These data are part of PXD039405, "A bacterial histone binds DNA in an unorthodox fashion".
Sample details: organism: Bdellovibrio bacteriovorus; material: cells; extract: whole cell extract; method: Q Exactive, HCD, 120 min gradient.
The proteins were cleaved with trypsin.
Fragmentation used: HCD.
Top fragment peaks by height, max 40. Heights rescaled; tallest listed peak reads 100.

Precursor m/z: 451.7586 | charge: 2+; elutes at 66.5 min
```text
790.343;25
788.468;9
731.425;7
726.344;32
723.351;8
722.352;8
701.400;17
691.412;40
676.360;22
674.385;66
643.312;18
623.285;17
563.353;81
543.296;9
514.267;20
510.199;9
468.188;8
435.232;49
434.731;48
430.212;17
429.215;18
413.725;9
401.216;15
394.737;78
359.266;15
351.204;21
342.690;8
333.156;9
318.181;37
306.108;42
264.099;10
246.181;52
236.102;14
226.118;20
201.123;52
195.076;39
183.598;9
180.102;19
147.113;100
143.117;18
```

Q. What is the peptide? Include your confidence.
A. NPQGFLVK (prob. 99%)

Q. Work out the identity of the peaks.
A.
- y1, 147.113
- b2-NH3, 195.076
- internal-PQ, 226.118
- y2, 246.181
- internal-GFL, 318.181
- internal-QGF, 333.156
- y3, 359.266
- y7^2, 394.737
- internal-PQGFL, 543.296
- y5, 563.353
- y6-NH3, 674.385
- y6, 691.412
- y7, 788.468

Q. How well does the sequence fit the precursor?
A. m/z (calc) = 451.7584; error = +0.5 ppm.

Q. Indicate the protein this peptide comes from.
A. DUF2066 domain-containing protein (B9G79_08750, A0A1Z3N890, Bdellovibrio bacteriovorus), residues 159 to 166.

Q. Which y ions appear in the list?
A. y1, y2, y3, y5, y6 and y7.

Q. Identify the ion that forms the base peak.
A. mz=147.113; ion=y1; description=the last residue (K), charge 1+